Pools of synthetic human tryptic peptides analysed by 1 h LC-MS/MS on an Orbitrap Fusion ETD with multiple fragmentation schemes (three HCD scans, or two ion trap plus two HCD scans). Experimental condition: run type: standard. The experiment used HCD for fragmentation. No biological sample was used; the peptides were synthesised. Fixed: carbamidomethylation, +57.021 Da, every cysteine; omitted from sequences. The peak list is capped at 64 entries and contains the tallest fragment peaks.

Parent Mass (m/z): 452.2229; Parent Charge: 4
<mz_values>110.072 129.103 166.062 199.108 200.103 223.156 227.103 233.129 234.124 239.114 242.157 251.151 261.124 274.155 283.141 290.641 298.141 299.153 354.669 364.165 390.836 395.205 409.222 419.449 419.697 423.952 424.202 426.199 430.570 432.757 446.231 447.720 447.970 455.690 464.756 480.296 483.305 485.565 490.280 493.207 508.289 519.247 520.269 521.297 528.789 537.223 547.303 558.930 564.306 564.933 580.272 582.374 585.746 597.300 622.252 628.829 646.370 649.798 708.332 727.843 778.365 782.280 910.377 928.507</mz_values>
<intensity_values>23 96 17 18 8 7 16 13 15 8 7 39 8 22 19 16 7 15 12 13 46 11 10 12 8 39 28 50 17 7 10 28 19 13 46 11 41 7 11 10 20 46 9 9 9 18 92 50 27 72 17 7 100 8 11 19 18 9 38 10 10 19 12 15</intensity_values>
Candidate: IHTGVKPYKCEECGK [0.99]
Modifications: only the fixed ones; Formula: C77H124N22O24S2; Bonds covered: 12 of 14
Marked peaks:
y3 364.165
y4 493.207
y5 622.252
y6 782.280
y7 910.377
y7++ 455.690
y8++ 537.223
y9++ 585.746
y9+++ 390.836
y10++ 649.798
y12++ 727.843
y12+++ 485.565
y13++ 778.365
y13+++ 519.247
y14+++ 564.933
y14++++ 423.952
b2 251.151
b4 409.222
b5 508.289
y1-H2O 129.103
b5-H2O 490.280
a2 223.156
a5 480.296
precursor-H2O++++ 447.720
precursor-NH3++++ 447.970
internal HTGV 395.205
immonium H 110.072
y14++++ iso1 424.202